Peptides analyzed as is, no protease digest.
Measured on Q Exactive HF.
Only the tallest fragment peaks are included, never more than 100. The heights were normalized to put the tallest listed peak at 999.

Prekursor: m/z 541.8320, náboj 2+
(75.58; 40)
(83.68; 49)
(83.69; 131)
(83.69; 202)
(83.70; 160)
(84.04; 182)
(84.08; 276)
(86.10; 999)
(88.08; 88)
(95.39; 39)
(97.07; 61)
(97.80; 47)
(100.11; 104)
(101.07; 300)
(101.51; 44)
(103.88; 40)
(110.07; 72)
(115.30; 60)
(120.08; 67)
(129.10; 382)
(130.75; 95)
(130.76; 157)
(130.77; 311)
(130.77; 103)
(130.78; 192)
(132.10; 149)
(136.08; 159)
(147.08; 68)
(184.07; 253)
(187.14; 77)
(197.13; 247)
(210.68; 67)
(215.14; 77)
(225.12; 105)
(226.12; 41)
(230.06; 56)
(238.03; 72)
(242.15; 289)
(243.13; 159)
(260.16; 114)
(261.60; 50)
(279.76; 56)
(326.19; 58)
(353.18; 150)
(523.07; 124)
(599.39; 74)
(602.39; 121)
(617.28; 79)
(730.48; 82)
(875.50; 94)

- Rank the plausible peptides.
  [Gln->pyro-Glu]-QLQKKTLQL, probability 0.99

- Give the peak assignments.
  a1 84.04
immonium K-NH3 84.08
immonium L/I 86.10
immonium Q 101.07
y1 132.10
a2 197.13
b2 225.12
y2-H2O 242.15
y2-NH3 243.13
y2 260.16
b3 353.18
y5 602.39
y6 730.48

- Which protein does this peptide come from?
  TRAF3-interacting JNK-activating modulator (TRAF3IP3, Q9Y228), residues 469 to 477.

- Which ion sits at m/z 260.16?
  m/z: 260.16 | Ion: y2 | Description: the last 2 residues (QL), charge 1+

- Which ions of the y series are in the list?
  y1, y2, y5 and y6.